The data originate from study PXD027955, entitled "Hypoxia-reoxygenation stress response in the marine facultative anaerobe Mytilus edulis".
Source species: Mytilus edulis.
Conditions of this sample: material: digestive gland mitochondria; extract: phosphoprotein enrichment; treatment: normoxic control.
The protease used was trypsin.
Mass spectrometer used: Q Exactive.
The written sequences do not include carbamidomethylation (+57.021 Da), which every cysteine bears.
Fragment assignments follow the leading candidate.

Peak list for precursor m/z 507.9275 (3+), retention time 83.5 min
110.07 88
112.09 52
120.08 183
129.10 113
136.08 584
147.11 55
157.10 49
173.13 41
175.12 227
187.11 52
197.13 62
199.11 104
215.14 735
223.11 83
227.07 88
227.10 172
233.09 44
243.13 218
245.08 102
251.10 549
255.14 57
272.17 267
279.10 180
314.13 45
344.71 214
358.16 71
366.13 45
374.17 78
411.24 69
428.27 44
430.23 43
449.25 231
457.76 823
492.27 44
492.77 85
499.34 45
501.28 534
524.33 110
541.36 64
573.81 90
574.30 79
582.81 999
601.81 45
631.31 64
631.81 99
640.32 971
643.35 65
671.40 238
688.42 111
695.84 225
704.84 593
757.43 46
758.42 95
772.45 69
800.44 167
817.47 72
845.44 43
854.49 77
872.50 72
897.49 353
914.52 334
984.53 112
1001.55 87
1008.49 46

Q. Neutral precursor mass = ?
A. A neutral mass of 1520.761 Da follows from (m/z − 1.00728) × 3.

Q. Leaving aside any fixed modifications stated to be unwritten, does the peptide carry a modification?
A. No reportable modification.

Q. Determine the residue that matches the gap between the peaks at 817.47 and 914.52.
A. It works out to 97.05, which fits proline (P) (residue mass 97.05).

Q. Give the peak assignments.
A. y1 = 175.12; y2 = 272.17; y3 = 428.27; y4 = 541.36; y5 = 688.42; y5²⁺ = 344.71; y6 = 817.47; y7 = 914.52; y7²⁺ = 457.76; y8 = 1001.55; y8²⁺ = 501.28; y9²⁺ = 582.81; y10²⁺ = 640.32; y11²⁺ = 704.84; b2 = 243.13; b3 = 358.16; y2-NH3 = 255.14; y3-NH3 = 411.24; y4-NH3 = 524.33; y5-NH3 = 671.40; y6-NH3 = 800.44; y7-NH3 = 897.49; y7-NH3²⁺ = 449.25; y8-NH3 = 984.53; y8-H2O²⁺ = 492.27; y8-NH3²⁺ = 492.77; y9-H2O²⁺ = 573.81; y9-NH3²⁺ = 574.30; y10-H2O²⁺ = 631.31; y10-NH3²⁺ = 631.81; y11-H2O²⁺ = 695.84; a2 = 215.14; int. PE-CO = 199.11; int. YS-CO = 223.11; int. ED-H2O = 227.07; int. PE = 227.10; int. YS-H2O = 233.09; int. ED = 245.08; int. YS = 251.10; int. DY = 279.10; int. SPE = 314.13; int. DYS = 366.13; int. PEF = 374.17; int. PEFLR = 643.35; Imm-R-NH3 = 112.09; Imm-F = 120.08; Imm-Y = 136.08

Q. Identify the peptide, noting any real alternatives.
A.
1. LEDYSPEFLRPR (confidence 0.99)

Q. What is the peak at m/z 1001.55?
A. That peak, m/z 1001.55, is y8: the last 8 residues (SPEFLRPR), charge 1+.

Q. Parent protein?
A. B3GALTL (MEDL_43662, A0A8S3TAM0), residues 432 to 443.

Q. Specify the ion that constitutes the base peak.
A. The peak at m/z 582.81 is the ion y9²⁺, which here means the last 9 residues (YSPEFLRPR), charge 2+.